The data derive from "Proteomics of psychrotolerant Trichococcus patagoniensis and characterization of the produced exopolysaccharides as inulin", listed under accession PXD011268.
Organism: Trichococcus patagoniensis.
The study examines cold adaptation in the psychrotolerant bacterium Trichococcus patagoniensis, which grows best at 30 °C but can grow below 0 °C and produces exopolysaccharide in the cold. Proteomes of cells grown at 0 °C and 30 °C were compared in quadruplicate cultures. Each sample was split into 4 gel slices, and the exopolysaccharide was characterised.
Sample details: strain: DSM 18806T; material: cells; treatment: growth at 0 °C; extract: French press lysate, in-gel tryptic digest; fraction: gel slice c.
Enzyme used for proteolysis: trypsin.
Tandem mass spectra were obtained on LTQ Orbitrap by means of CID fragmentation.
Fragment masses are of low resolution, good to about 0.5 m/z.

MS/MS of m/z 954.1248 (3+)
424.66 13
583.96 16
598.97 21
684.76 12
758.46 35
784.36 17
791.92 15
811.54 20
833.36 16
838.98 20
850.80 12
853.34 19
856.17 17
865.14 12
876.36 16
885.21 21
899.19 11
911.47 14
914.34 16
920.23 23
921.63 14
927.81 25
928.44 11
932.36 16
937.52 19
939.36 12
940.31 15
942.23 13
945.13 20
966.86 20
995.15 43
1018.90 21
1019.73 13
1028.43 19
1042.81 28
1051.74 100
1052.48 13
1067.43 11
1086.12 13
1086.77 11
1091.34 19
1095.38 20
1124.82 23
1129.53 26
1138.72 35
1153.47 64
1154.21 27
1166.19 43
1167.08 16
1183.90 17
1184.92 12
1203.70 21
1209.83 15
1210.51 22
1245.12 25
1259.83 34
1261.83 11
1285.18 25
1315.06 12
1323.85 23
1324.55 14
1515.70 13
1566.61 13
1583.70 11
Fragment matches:
758.46	y6
833.36	b7
838.98	y14++
911.47	y8-NH3 or y23+++
928.44	y8
966.86	b16++
995.15	b17++
1051.74	b18++
1067.43	b9-H2O
1095.38	b19++
1138.72	b20++
1203.70	b21-H2O++ or y10-NH3
1245.12	y21++
Top candidate: ELELGYQDHVPETEEYGISSFVYR [90%]
Modified residues: none | Formula: C129H186N30O44 | Backbone bonds with an ion: 8 of 23 | Source protein: G3E family GTPase (C8U37_10210, A0A2T5IQ05) | Species: Trichococcus patagoniensis | Neutral mass: 2859.353 Da